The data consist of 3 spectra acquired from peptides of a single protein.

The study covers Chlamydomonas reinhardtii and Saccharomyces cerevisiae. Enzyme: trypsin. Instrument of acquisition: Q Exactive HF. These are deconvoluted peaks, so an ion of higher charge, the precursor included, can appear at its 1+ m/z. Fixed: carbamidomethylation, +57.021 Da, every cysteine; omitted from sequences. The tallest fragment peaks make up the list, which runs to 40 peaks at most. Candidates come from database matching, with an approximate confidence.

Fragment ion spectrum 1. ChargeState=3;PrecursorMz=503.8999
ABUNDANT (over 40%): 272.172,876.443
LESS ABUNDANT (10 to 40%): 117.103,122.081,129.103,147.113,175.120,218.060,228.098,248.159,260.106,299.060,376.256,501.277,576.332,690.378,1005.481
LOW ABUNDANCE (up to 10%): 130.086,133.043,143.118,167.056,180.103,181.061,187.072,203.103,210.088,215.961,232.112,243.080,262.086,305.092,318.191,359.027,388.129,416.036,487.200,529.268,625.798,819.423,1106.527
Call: VCGSTEGENAEKTK
Confidence: 0.99
Alternatives: none in contention
Assigned peaks: 876.443 [y8], 129.103 [y1-H2O], 690.378 [y6], 260.106 [b2], 1005.481 [y9], 576.332 [y5], 147.113 [y1], 248.159 [y2], 376.256 [y3], 819.423 [y7], 305.092 [int CGS], 232.112 [a2], 130.086 [y1-NH3], 487.200 [b5-H2O], 133.043 [Imm-C(cam)], 625.798 [y12++], 1106.527 [y10]

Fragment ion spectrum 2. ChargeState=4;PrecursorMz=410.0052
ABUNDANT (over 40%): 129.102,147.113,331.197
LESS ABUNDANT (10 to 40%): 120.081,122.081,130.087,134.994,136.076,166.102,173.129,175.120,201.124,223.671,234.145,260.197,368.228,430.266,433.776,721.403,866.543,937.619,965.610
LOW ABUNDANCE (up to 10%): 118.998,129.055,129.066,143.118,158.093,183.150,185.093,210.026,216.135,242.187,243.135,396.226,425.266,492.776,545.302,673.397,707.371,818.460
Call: KLTKPINAVIEVPSK
Confidence: 0.99
Alternatives: none in contention
Assigned peaks: 331.197 [y3], 129.102 [y1-H2O], 147.113 [y1], 965.610 [b9], 234.145 [y2], 937.619 [a9], 130.087 [y1-NH3], 166.102 [y3++], 433.776 [b8++], 430.266 [y4], 866.543 [b8], 216.135 [y2-H2O], 185.093 [int PS], 242.187 [b2], 425.266 [b8-NH3++], 243.135 [int IE], 396.226 [int PINA]

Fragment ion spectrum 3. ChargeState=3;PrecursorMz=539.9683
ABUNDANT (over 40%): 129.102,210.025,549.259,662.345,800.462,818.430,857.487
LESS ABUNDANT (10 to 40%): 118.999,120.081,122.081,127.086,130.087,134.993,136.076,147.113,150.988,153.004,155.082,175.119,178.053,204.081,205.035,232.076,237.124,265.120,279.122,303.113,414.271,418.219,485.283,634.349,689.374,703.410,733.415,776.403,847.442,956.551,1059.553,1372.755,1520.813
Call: RFNMIVGPGGSNIKK
Confidence: 0.99
Alternatives: none in contention
Assigned peaks: 549.259 [b4], 662.345 [b5], 857.487 [y9], 800.462 [y8], 129.102 [y1-H2O], 818.430 [b7], 703.410 [y7], 120.081 [Imm-F], 634.349 [a5], 147.113 [y1], 418.219 [b3], 956.551 [y10], 130.087 [y1-NH3], 155.082 [int GP], 127.086 [int GP-CO]

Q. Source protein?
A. Protein SCP160 (SCP160, P06105, Saccharomyces cerevisiae).

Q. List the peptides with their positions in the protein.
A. KLTKPINAVIEVPSK (173-187), VCGSTEGENAEKTK (1066-1079), RFNMIVGPGGSNIKK (1164-1178).

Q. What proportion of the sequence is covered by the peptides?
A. 44 of its 1222 residues (4%).